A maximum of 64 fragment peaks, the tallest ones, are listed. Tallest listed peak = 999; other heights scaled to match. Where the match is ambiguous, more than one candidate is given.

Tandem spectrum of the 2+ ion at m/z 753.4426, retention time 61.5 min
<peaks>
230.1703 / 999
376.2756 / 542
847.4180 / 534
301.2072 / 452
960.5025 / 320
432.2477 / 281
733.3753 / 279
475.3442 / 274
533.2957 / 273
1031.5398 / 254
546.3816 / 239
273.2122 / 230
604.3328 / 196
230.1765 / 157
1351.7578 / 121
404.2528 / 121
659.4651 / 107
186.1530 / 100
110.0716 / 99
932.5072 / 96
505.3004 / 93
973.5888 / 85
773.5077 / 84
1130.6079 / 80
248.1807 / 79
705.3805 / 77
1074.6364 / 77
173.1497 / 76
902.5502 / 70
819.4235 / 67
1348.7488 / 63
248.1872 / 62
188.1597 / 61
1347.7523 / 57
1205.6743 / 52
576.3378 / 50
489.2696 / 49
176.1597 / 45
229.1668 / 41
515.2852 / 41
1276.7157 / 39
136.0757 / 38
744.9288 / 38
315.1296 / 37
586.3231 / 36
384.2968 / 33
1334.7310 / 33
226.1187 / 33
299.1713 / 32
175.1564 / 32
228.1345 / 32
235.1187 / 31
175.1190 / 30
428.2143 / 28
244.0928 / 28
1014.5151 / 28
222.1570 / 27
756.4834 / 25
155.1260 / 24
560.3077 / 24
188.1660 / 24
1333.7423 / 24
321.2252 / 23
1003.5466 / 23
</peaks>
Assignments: 376.2756 [y1 +K(tmt)]; 475.3442 [y2 +V]; 546.3816 [y3 +A]; 659.4651 [y4 +L]; 773.5077 [y5 +N]; 902.5502 [y6 +E]; 973.5888 [y7 +A]; 1074.6364 [y8 +T]; 1205.6743 [y9 +M]; 301.2072 [b1 +(tmt)-A]; 432.2477 [b2 +M]; 533.2957 [b3 +T]; 604.3328 [b4 +A]; 733.3753 [b5 +E]; 847.4180 [b6 +N]; 960.5025 [b7 +L]; 1031.5398 [b8 +A]; 1130.6079 [b9 +V]; 756.4834 [y5-NH3]; 515.2852 [b3-H2O]; 586.3231 [b4-H2O]; 1014.5151 [b8-NH3]; 273.2122 [a1]; 404.2528 [a2]; 505.3004 [a3]; 576.3378 [a4]; 705.3805 [a5]; 819.4235 [a6]; 932.5072 [a7]; 1003.5466 [a8]; 744.9288 [precursor-NH3++]; 228.1345 [internal NL]; 244.0928 [internal EN]; 299.1713 [internal NLA]; 315.1296 [internal AEN]; 428.2143 [internal AENL]; 230.1703 [intact tag]
Best match: (tmt)-AMTAENLAVK(tmt)
Estimated probability: 99%
Mods: a TMT 6/10/11-plex tag on the N-terminus and a TMT 6/10/11-plex tag on K10
Formula: C60[13C]8H118N14[15N]2O19S
Calculated monoisotopic mass: 1504.8689 Da
Share of listed intensity explained: 82%
Cleavages seen: 9 of 9
Source protein: 3-ketoacyl-CoA thiolase, mitochondrial (ACAA2, P42765)
Species: Homo sapiens
Neutral mass: 1504.871 Da
Peptide ends: one end was not made by the enzyme
Stretches of unproven order: none

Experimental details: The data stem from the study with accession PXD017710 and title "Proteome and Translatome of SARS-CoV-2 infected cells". The material is from Homo sapiens. The proteins had been digested by trypsin. Setup: Q Exactive HF, HCD.